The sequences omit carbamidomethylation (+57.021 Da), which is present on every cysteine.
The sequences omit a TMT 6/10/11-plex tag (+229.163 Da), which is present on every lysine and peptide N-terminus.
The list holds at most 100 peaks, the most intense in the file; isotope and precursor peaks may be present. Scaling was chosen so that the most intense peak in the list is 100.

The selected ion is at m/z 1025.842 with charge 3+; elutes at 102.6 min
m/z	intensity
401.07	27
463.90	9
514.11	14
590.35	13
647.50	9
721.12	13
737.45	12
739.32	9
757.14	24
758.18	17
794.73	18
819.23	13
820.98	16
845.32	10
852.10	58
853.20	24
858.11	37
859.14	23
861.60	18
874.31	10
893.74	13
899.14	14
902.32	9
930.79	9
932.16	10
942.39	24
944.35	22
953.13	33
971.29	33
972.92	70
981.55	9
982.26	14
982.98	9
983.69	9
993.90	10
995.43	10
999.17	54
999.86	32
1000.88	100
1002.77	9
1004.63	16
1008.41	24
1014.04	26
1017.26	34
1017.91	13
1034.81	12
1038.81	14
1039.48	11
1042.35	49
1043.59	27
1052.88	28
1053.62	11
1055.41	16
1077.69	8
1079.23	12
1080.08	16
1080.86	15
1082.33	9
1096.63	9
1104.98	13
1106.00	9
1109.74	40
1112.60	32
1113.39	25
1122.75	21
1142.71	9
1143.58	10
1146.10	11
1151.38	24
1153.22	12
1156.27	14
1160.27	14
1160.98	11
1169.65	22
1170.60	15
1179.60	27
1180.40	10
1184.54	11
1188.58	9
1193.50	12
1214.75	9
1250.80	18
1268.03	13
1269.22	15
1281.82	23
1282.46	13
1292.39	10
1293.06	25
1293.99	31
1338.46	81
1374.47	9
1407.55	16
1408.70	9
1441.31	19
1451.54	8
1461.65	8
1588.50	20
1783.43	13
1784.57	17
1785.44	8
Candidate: VMGGYDFPGSNSNIDLHALTGWIPER (0.99)
PTMs: only the fixed ones; Molecular formula: C135[13C]4H208N35[15N]O41S; Calculated monoisotopic mass: 3074.5123 Da; Cleavages seen: 15 of 25; Protein: Calpain-7 (Capn7, Q9R1S8); Residues: 382-407; Protein's organism: Mus musculus; Precursor neutral mass: 3074.504 Da; Order not shown by the fragments: V1-D6, P8-G9, S10-N11, N13-I14, P24-R26
Annotation: [(401.07, "y3 +PER"), (514.11, "y4 +I"), (757.14, "y6 +GW"), (858.11, "y7 +T"), (971.29, "y8 +L"), (1042.35, "y9 +A"), (590.35, "y10^2+ +H"), (1292.39, "y11 +L"), (1407.55, "y12 +D"), (861.60, "y15^2+ +SNI"), (1038.81, "y19^2+"), (1112.60, "y20^2+ +F"), (852.10, "b6"), (999.17, "b7 +F"), (1153.22, "b9 +PG"), (1441.31, "b12 +SNS"), (1783.43, "b15 +NID"), (1017.26, "b17^2+ +LH"), (1052.88, "b18^2+ +A"), (1109.74, "b19^2+ +L"), (1188.58, "b21^2+ +TG"), (1338.46, "b23^2+ +WI"), (1179.60, "y10 or b21-H2O^2+"), (853.20, "b6 M+1"), (859.14, "y7 M+1"), (1408.70, "y12 M+1"), (1784.57, "b15 M+1")]

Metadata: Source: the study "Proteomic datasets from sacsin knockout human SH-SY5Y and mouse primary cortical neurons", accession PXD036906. Derived from Mus musculus. Protease for the digest: trypsin. Tandem mass spectra were obtained by CID. The fragment scans are low resolution (about ±0.5 m/z).